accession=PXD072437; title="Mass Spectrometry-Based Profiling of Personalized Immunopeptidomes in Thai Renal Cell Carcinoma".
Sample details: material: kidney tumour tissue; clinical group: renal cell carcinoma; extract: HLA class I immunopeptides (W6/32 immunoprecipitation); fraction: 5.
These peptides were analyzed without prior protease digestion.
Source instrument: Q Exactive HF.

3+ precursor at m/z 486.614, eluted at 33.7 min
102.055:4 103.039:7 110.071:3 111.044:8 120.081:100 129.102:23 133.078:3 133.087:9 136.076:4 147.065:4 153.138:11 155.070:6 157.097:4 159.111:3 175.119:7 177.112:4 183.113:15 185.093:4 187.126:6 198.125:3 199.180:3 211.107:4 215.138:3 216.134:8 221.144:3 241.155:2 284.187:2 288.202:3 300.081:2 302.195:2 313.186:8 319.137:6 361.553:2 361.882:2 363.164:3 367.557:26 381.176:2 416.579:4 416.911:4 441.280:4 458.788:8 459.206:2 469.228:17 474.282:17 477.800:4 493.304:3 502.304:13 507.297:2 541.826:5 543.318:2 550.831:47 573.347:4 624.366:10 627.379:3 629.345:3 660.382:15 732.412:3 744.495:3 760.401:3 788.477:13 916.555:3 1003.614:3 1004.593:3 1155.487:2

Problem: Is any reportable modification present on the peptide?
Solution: Yes, this peptide carries cyclisation to pyroglutamate on the N-terminus.

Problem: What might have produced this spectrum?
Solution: (-17.03)-QVFPSKKSVWLR
Chance of being right: 99%

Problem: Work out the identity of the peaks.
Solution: 120.081 -> immonium F; 157.097 -> internal PS-28; 175.119 -> y1; 183.113 -> a2; 185.093 -> internal PS; 198.125 -> internal SK-18; 211.107 -> b2; 216.134 -> internal SK; 288.202 -> y2; 313.186 -> internal PSK; 367.557 -> y9^3+; 416.579 -> y10^3+; 416.911 -> y10^3+ 13C; 441.280 -> internal PSKK; 458.788 -> y7^2+; 474.282 -> y3; 493.304 -> y8-18^2+; 502.304 -> y8^2+; 541.826 -> y9-18^2+; 550.831 -> y9^2+; 573.347 -> y4; 624.366 -> y10^2+; 627.379 -> internal PSKKSV; 660.382 -> y5; 788.477 -> y6